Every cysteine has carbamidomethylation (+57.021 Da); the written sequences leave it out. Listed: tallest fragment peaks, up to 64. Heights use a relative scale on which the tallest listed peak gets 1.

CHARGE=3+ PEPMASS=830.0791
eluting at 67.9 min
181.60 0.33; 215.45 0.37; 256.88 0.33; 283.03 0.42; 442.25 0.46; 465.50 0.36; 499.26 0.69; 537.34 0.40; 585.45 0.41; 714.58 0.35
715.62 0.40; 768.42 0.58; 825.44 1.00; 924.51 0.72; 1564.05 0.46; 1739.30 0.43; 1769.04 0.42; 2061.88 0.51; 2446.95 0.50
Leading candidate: GLRGDPGPAGPSGEQGMVGPPGLAGEK
Conf.: tentative, 60%
Close rivals: none found
Fragment annotation:
181.60 0.33 none; 215.45 0.37 none; 256.88 0.33 none; 283.03 0.42 none; 442.25 0.46 none; 465.50 0.36 none; 499.26 0.69 b5; 537.34 0.40 none; 585.45 0.41 none; 714.58 0.35 none
715.62 0.40 none; 768.42 0.58 y8; 825.44 1.00 y9; 924.51 0.72 y10; 1564.05 0.46 none; 1739.30 0.43 none; 1769.04 0.42 none; 2061.88 0.51 none; 2446.95 0.50 none

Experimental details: Sample from Sparus aurata. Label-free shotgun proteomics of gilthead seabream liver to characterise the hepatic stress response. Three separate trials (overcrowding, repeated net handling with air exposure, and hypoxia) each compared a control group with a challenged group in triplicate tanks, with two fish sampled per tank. Conditions of this sample: material: liver; trial: net handling; time: 45 days. The protease used was trypsin. These spectra were measured on Q Exactive.